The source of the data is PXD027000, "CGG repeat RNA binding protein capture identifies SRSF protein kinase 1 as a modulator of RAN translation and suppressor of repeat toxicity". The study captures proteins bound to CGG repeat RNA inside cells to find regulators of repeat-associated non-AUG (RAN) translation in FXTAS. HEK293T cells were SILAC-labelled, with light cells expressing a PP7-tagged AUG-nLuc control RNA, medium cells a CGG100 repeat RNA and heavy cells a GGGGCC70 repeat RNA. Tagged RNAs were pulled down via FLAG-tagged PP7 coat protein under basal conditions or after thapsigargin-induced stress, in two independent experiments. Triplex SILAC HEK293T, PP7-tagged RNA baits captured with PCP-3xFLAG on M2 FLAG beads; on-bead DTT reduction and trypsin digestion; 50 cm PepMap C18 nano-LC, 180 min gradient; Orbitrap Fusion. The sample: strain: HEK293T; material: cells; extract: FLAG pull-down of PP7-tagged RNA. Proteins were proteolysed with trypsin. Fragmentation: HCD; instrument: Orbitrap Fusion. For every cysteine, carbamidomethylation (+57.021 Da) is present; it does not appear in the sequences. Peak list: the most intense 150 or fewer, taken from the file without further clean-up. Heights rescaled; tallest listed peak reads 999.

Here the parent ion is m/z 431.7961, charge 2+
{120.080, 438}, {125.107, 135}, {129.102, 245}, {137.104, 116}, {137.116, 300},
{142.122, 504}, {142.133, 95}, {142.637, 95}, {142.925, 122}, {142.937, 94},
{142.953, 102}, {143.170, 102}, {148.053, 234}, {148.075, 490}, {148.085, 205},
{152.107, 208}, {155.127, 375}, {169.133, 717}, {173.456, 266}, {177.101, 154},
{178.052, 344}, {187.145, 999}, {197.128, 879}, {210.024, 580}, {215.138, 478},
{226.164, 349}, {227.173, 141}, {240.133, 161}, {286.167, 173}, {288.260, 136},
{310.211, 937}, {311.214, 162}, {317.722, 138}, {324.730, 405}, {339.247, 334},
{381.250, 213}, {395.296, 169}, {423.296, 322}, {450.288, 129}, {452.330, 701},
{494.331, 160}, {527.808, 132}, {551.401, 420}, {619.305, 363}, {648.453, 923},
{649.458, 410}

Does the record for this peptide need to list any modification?
Yes. Modification(s): a heavy SILAC label on K8.

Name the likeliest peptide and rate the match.
LTPVLLAK(+8.01)
Probability correct: 0.99

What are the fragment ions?
* 137.116 = y1-H2O
* 155.127 = y1
* 187.145 = a2
* 197.128 = b2-H2O
* 215.138 = b2
* 226.164 = y2
* 227.173 = internal-LL
* 310.211 = internal-PVL
* 311.214 = internal-PVL 13C
* 324.730 = y6 2+
* 339.247 = y3
* 423.296 = internal-PVLL
* 452.330 = y4
* 494.331 = internal-PVLLA
* 551.401 = y5
* 648.453 = y6
* 649.458 = y6 13C

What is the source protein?
Dynactin subunit 2 (DCTN2, Q13561), residues 133 to 140.

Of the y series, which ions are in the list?
y1, y2, y3, y4, y5 and y6.

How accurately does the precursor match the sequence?
Compared with the calculated m/z (431.7962), the error amounts to -0.3 ppm.